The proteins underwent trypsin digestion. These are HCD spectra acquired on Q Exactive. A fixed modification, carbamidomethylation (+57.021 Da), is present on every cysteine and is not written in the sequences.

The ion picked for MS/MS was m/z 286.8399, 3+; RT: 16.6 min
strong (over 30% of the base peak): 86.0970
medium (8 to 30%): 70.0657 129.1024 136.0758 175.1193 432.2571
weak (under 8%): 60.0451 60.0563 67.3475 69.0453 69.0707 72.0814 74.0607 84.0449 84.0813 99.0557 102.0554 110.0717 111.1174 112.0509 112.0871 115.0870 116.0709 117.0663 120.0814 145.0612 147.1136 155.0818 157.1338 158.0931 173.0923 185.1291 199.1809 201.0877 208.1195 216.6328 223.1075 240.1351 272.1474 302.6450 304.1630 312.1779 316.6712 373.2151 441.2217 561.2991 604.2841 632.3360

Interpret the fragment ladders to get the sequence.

The precursor has m/z 286.8399 and charge 3+, which gives a neutral mass of 857.498 Da.

y ions in order from the C-terminus, measured from water plus a proton (19.018):
y1 175.1193: +156.1015 = R
y2 304.1630: +129.0437 = E
y3 432.2571: +128.0941 = K
y4 561.2991: +129.0420 = E
y5 632.3360: +71.0369 = A
Step from the last y ion to MH+: 226.17 = a mass that would fit L/I + L/I

These steps get as far as [gap 226.17]AEKER, leaving the gaps open.

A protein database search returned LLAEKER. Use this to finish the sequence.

Gap 226.17 -> LL (226.168)
The peptide's calculated mass is 857.497 Da.

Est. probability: 0.99
What each peak is:
m/z 84.0449: Imm-E-H2O
m/z 84.0813: Imm-K-NH3
m/z 86.0970: Imm-L/I
m/z 102.0554: Imm-E
m/z 112.0871: Imm-R-NH3
m/z 157.1338: internal-LA-CO
m/z 158.0931: y(1)-NH3
m/z 173.0923: internal-AE-CO
m/z 175.1193: y(1)
m/z 185.1291: internal-LA
m/z 199.1809: a(2)
m/z 201.0877: internal-AE
m/z 208.1195: y(3)-NH3 2+
m/z 216.6328: y(3) 2+
m/z 272.1474: y(4)-H2O 2+
m/z 304.1630: y(2)
m/z 316.6712: y(5) 2+
m/z 373.2151: y(6) 2+
m/z 432.2571: y(3)
m/z 561.2991: y(4)
m/z 632.3360: y(5)